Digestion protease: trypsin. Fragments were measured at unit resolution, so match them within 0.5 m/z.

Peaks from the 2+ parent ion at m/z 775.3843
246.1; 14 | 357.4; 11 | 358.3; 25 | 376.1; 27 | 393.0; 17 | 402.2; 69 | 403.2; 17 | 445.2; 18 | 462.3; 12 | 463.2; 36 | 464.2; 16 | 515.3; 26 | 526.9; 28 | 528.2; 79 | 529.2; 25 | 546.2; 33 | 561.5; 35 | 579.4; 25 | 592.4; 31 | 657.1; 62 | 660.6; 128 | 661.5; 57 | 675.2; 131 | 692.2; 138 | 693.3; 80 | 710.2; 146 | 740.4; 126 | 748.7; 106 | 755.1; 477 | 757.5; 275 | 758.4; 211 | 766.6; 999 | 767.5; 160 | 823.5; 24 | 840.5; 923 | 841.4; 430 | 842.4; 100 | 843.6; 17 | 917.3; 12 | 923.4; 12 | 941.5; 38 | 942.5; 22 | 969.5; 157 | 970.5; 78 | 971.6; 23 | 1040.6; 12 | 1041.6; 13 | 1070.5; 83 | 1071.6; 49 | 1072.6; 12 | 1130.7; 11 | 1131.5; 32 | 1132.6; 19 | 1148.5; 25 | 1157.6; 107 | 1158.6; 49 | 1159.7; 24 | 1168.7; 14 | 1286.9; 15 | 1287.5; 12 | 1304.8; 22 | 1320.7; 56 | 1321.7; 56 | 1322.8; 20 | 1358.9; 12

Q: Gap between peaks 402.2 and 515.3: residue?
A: Gap 113.1: leucine or isoleucine (L/I), residue mass 113.1.

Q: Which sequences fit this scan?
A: QTYSTEPNNLK[+27.9949]AR
Probability correct: 90%

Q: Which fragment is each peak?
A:
- 246.1: y2
- 376.1: b3-NH3
- 402.2: y3
- 403.2: y3 isotope
- 463.2: b4-NH3
- 515.3: y4
- 526.9: y9-H2O 2+
- 579.4: y10 2+
- 692.2: b6-H2O
- 693.3: b6-H2O isotope
- 710.2: b6
- 766.6: prec-H2O 2+
- 823.5: y7-NH3
- 840.5: y7
- 841.4: y7 isotope
- 969.5: y8
- 970.5: y8 isotope
- 1070.5: y9
- 1071.6: y9 isotope
- 1131.5: b10-NH3
- 1132.6: b10-NH3 isotope
- 1148.5: b10
- 1157.6: y10
- 1158.6: y10 isotope
- 1287.5: b11-NH3
- 1304.8: b11
- 1320.7: y11
- 1321.7: y11 isotope

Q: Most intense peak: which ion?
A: You are looking at prec-H2O 2+ at m/z 766.6, which corresponds to the whole peptide after loss of water.

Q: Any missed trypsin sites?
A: There are none.

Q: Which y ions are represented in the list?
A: y2, y3, y4, y7, y8, y9, y10 and y11.